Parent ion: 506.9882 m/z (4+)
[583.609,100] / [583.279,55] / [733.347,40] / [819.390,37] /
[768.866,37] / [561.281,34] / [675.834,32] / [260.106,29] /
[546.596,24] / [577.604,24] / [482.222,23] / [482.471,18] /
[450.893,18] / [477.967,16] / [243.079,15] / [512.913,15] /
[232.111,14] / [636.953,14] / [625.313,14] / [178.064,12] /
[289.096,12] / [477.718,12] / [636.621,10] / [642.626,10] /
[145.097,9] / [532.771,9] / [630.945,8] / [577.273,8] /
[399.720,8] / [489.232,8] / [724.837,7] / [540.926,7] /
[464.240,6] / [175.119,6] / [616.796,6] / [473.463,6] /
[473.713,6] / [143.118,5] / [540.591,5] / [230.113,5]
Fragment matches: 175.119 [y1] | 230.113 [internal-QT] | 232.111 [a2] | 260.106 [b2] | 289.096 [internal-C(cam)Q] | 399.720 [y6²⁺] | 450.893 [y11³⁺] | 464.240 [y7²⁺] | 482.222 [y16⁴⁺] | 482.471 [y16⁴⁺+i] | 489.232 [y12³⁺] | 512.913 [y13³⁺] | 532.771 [y8²⁺] | 546.596 [y14³⁺] | 561.281 [y9²⁺] | 616.796 [y10-NH3²⁺] | 625.313 [y10²⁺] | 642.626 [y16³⁺] | 675.834 [y11²⁺] | 724.837 [y12-NH3²⁺] | 733.347 [y12²⁺] | 768.866 [y13²⁺] | 819.390 [y14²⁺]
Leading candidate: VC(cam)QTADTQGHEHQTTRR (prob. 99%)
Chemical formula: C79H129N31O30S
Monoisotopic mass: 2023.9242 Da
Precursor mass error: -0.3 ppm
Matched intensity: 57%
Species: Homo sapiens
Observed mass: 2023.924 Da

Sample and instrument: This one is from Homo sapiens. The protein sample was treated with trypsin for digestion. Which fragmentation method? HCD.